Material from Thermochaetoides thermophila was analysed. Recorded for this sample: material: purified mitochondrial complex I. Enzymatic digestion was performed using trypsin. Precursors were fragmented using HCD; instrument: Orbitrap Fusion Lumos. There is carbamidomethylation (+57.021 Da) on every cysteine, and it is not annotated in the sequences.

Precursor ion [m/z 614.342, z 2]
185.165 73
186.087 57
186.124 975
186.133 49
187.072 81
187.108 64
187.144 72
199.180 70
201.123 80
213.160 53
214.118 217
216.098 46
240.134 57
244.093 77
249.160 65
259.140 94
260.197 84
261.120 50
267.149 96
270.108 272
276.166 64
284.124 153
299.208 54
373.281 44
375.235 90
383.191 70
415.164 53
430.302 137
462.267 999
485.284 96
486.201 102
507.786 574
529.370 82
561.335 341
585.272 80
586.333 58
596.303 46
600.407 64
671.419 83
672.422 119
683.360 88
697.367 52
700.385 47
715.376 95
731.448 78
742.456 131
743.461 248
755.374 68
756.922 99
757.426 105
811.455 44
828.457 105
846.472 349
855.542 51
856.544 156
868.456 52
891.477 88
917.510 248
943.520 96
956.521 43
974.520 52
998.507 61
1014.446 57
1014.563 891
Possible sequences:
* NVPADMAVGLLK (prob. 99%)
Mods: none
Formula: C54H94N14O16S
Theoretical neutral mass: 1226.6693 Da
Matched intensity: 47%
Bonds covered: 9 of 11
Protein match: Ribosomal protein L19 (CTHT_0047080, G0S9T3)
Residues the ladder does not order: N1-V2, L11-K12
Fragment matches: 186.124 = a2 | 1014.563 = y10 | 507.786 = y10^2 | 846.472 = y8 | 917.510 = y9 | 214.118 = b2 | 284.124 = internal PAD | 430.302 = y4 | 828.457 = y8-H2O | 486.201 = internal PADMA | 260.197 = y2 | 529.370 = y5 | 187.072 = internal AD | 585.272 = internal PADMAV | 731.448 = y7 | 383.191 = internal VPAD | 600.407 = y6 | 415.164 = internal PADM | 373.281 = y3